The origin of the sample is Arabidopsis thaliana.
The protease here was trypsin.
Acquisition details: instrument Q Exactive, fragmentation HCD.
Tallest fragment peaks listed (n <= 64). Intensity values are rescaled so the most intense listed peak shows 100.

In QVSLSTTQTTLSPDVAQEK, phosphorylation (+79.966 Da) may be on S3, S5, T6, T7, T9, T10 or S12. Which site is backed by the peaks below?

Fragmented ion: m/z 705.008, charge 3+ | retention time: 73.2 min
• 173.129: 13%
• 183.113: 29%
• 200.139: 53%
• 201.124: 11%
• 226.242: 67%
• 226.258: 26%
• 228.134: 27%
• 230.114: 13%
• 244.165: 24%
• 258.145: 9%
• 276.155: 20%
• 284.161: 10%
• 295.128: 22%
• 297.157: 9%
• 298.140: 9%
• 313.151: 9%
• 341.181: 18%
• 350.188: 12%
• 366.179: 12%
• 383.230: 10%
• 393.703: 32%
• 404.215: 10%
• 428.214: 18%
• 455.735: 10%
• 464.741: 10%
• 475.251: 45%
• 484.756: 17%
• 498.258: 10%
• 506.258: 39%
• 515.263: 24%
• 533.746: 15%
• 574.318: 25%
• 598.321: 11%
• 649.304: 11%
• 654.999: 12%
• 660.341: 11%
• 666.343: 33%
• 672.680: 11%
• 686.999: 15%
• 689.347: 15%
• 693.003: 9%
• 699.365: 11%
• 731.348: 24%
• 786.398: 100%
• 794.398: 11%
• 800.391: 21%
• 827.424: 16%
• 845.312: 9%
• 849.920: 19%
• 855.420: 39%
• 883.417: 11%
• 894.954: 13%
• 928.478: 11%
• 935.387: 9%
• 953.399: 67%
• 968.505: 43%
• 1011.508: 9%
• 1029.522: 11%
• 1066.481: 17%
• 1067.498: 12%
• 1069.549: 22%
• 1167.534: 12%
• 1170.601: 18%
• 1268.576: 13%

Modification site S12, peptide QVSLSTTQTTLS(ph)PDVAQEK. Placement on S12 fits y(9)²⁺ at 533.746, y(8) at 953.399 and y(9) at 1066.481; placement on T10 does not. The signal assigned to y(9)²⁺ at 533.746, y(8) at 953.399 and y(9) at 1066.481 is compatible with S12 and not with T9. The observation of y(9)²⁺ at 533.746, y(8) at 953.399 and y(9) at 1066.481 is consistent with S12 and inconsistent with T7.

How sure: 99%
Annotated peaks:
786.398 → y(7)
953.399 → y(8)
200.139 → a(2)
475.251 → y(4)
968.505 → y(9)-H3PO4
855.420 → y(8)-H3PO4
393.703 → y(7)²⁺
183.113 → internal SL-H2O
228.134 → b(2)
574.318 → y(5)
1069.549 → y(10)-H3PO4
276.155 → y(2)
428.214 → y(8)-H3PO4²⁺
1170.601 → y(11)-H3PO4
484.756 → y(9)-H3PO4²⁺
1066.481 → y(9)
827.424 → b(8)-H2O
689.347 → y(6)
533.746 → y(9)²⁺
173.129 → internal SL-CO
230.114 → internal TQ
1268.576 → y(11)
1167.534 → y(10)
1029.522 → b(10)-H2O
201.124 → internal SL
794.398 → y(15)-H3PO4²⁺
598.321 → b(6)-H2O
699.365 → b(7)-H2O
928.478 → b(9)-H2O
404.215 → y(3)
498.258 → b(5)-NH3
935.387 → y(8)-H2O
297.157 → b(3)-H2O
298.140 → b(3)-NH3
258.145 → y(2)-H2O